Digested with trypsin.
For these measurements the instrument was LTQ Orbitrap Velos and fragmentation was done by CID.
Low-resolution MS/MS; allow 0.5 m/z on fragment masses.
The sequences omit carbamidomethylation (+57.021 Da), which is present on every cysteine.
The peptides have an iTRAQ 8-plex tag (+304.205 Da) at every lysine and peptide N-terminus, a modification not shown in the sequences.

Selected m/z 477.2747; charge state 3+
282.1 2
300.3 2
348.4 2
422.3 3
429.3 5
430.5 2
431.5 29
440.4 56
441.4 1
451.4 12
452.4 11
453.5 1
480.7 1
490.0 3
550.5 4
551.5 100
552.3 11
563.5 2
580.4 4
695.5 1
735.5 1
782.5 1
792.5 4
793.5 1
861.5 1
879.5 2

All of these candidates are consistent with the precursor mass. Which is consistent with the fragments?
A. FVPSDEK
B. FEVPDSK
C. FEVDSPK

Final answer: A, FVPSDEK.

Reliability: 0.99
Fragment ions:
ion	m/z
y5-H2O++	431.5
y5++	440.4
y1	451.4
y6++	490.0
b2	551.5
b2 isotope	552.3
y2-NH3	563.5
y2	580.4
b4	735.5
y4	782.5
y5	879.5